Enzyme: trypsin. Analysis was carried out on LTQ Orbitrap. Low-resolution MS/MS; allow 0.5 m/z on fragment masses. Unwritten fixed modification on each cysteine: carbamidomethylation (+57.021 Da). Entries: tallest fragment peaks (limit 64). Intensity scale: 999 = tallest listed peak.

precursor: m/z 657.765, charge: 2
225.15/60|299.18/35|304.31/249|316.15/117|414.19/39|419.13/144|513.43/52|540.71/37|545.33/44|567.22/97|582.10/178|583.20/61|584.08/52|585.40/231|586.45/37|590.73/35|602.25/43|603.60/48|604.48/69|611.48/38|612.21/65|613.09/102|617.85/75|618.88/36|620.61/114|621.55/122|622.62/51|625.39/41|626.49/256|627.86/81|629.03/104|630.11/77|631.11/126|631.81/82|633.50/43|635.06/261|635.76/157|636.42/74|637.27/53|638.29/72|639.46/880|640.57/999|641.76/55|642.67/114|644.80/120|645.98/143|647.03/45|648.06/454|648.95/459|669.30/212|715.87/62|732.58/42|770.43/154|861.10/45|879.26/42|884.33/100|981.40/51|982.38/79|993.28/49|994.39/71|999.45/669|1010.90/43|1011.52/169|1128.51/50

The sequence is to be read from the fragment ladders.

Precursor m/z = 657.765, charge = 2+, neutral mass = 1313.515 Da.

Reading from the C-terminal end, the y series starts at water plus a proton (19.018):
y2 304.31: +285.29 = a gap (could be E + R, or V + W, in either order)
y3 419.13: +114.82 = D
y4 582.10: +162.97 = Y
y5 669.30: +87.20 = S
y6 770.43: +101.13 = T
y7 884.33: +113.90 = N
y8 999.45: +115.12 = D
y9 1128.51: +129.06 = E
Intact peptide (MH+) less the final y ion: 186.01 = W

b ladder (N-terminus first), start = proton (1.007):
b2 316.15: +315.14 = a gap (could be E + W, in either order)
b4 545.33: +229.18 = a gap (could be D + N, or K/Q + T, in either order)
b ion 1011.52: +466.19 = an open gap
Going from the last b ion to the whole peptide (MH+ minus water): 284.99 = a gap (could be E + R, or V + W, in either order)

Result: WEDNTSYD<gap 285.29>, incomplete where a mass is shown.

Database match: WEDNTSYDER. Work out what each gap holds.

- ER: calculated 285.144, observed 285.29
Whole peptide: calculated 1313.516 Da, measured 1313.515.

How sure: very high
Matched peaks:
ion	m/z
y8	999.45
p-H2O++	648.95
y2	304.31
y5	669.30
y4	582.10
b8	1011.52
y6	770.43
y3	419.13
b2	316.15
y7	884.33
y8-NH3	982.38
b8-NH3	994.39
y4 isotope	583.20
y8-H2O	981.40
y9	1128.51
b8-H2O	993.28
b4	545.33
b7-NH3	879.26